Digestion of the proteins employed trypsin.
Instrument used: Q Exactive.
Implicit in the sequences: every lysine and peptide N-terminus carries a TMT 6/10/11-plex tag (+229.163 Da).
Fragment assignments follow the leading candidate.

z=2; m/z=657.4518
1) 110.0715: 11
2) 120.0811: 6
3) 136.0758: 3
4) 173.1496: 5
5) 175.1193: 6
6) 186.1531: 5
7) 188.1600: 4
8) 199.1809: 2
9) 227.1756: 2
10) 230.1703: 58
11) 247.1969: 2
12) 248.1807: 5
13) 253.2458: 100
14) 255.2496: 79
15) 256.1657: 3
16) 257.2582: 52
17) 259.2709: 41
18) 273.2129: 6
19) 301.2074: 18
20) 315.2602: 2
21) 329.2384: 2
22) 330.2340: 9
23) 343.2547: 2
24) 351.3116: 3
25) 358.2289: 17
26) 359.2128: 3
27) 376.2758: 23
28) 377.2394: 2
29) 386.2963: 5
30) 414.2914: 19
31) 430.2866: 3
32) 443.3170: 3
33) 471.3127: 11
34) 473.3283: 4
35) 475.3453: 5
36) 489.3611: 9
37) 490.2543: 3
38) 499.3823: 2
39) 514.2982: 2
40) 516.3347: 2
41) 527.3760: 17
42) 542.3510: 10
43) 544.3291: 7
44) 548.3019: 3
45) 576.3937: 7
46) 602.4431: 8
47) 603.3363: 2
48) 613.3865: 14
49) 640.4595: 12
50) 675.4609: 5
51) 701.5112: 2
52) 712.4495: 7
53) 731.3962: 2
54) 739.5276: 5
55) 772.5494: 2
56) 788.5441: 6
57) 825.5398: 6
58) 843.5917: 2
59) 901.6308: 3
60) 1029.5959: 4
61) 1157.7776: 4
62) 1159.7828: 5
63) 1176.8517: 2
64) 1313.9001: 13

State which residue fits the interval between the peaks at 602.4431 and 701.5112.
The gap equals 99.0681 and corresponds to valine (V), which has a residue mass of 99.0684.

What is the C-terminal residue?
Lysine (K).

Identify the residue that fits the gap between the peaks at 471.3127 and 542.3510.
The separation is 71.0383, consistent with alanine (A) at residue mass 71.0371.

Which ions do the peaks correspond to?
230.1703 → tag ion
330.2340 → a1
358.2289 → b1
376.2758 → y1
443.3170 → a2
471.3127 → b2
489.3611 → y2
542.3510 → b3
602.4431 → y3
613.3865 → b4
701.5112 → y4
712.4495 → b5
772.5494 → y5
825.5398 → b6
843.5917 → y6
1313.9001 → precursor

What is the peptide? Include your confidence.
QLAAVLLK (0.99)